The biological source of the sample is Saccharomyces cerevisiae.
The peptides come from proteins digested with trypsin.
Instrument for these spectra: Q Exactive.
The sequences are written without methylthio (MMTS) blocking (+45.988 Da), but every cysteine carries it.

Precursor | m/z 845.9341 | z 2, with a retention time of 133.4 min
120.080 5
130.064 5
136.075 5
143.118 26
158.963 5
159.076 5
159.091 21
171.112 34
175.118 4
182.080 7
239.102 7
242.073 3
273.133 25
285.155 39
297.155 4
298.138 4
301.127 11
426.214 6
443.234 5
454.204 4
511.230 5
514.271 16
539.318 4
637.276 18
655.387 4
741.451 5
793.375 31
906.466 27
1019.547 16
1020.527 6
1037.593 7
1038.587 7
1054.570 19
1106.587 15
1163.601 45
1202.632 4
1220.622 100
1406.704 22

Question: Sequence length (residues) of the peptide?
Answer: Its length is 16 residues.

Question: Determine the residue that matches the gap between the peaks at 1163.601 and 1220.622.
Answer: Gap 57.021: glycine (G), residue mass 57.021.

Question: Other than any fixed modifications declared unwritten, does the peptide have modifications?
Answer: No, none to report.

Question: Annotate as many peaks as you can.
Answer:
| m/z | ion |
|---|---|
| 182.080 | y1 +Y |
| 239.102 | y2 +G |
| 637.276 | y6 |
| 793.375 | y7 +R |
| 906.466 | y8 +I |
| 1019.547 | y9 +L |
| 1106.587 | y10 +S |
| 1163.601 | y11 +G |
| 1220.622 | y12 +G |
| 1406.704 | y13 +W |
| 171.112 | b2 +GL |
| 285.155 | b3 +N |
| 1054.570 | b10 |
| 454.204 | b4-NH3 |
| 511.230 | b5-NH3 |
| 143.118 | a2 |
| 159.076 | int(TG) |
| 273.133 | int(NW-CO) |
| 298.138 | int(PEA) |
| 301.127 | int(NW) |
| 136.075 | imm. Y |
| 159.091 | imm. W |

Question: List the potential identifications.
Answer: {"GLNWGGSLIRPEATGY": "99%"}

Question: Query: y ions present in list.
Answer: y1, y2, y6, y7, y8, y9, y10, y11, y12 and y13.

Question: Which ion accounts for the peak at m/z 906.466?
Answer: The ion y8 gives the peak at m/z 906.466; it corresponds to the last 8 residues (IRPEATGY), charge 1+.

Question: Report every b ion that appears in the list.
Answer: b2, b3 and b10.

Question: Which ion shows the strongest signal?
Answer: For m/z 1220.622, the assignment is y12: the last 12 residues (GGSLIRPEATGY), charge 1+.